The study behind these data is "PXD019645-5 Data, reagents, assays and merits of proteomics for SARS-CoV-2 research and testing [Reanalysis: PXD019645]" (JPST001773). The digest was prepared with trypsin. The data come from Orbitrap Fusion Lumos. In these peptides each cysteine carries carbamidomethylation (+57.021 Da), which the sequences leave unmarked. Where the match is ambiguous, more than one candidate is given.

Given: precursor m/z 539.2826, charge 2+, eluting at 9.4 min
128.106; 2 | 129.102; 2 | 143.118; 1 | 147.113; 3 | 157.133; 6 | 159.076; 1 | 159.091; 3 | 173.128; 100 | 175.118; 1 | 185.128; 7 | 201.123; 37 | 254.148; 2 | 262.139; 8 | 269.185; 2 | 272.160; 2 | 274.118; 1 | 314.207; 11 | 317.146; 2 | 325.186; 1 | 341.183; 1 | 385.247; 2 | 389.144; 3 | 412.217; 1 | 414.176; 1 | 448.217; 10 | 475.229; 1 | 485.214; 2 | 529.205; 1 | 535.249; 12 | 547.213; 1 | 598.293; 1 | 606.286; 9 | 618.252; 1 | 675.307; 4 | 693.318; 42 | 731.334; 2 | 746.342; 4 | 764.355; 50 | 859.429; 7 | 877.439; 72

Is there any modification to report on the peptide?
None to report.

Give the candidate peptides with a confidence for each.
1. SILASASWDK (prob. 99%)

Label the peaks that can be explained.
129.102 y1-H2O+ | 147.113 y1+ | 157.133 LA-CO internal | 159.076 AS internal | 159.091 W immonium | 173.128 a2+ | 185.128 LA internal | 201.123 b2+ | 254.148 LAS-H2O internal | 262.139 y2+ | 272.160 LAS internal | 274.118 SW internal | 314.207 b3+ | 317.146 ASAS internal | 385.247 b4+ | 389.144 SWD internal | 448.217 y3+ | 535.249 y4+ | 606.286 y5+ | 675.307 y6-H2O+ | 693.318 y6+ | 746.342 y7-H2O+ | 764.355 y7+ | 859.429 y8-H2O+ | 877.439 y8+

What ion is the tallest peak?
The peak at m/z 173.128 is assigned to a2+, which represents the first 2 residues (SI), charge 1+, minus CO.

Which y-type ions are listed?
y1, y2, y3, y4, y5, y6, y7 and y8.

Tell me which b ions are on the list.
b2, b3 and b4.

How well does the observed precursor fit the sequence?
Since the calculated m/z is 539.2824, the error works out to +0.4 ppm.